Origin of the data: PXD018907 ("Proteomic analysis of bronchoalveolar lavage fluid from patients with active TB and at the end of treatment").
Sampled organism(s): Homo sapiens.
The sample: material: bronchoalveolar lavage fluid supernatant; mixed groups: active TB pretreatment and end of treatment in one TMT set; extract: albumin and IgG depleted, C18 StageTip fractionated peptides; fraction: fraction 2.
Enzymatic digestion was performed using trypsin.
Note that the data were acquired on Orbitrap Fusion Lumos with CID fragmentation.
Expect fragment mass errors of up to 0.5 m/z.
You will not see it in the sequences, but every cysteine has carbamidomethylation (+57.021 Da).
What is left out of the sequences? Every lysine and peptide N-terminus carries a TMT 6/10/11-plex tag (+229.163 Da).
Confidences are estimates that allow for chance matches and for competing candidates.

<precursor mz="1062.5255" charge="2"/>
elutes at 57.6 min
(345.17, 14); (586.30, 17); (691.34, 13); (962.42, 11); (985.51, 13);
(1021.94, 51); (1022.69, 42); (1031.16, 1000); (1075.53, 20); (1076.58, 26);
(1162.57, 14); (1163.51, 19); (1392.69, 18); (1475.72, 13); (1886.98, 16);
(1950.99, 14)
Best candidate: DIQM(ox)TQSPSSLSASVGDR
Probability correct: 90%
Runners-up: -
Modifications: oxidation on M4; Theoretical neutral mass: 2123.0368 Da; Intensity explained: 6%; Bonds covered: 4 of 17; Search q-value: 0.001; Termini: one end was not made by the enzyme; Stretches of unproven order: I2-Q6, P8-L11, S12-R18
Peaks accounted for: [(345.17, "b1"), (691.34, "y7"), (962.42, "b6"), (1075.53, "y11"), (1162.57, "y12")]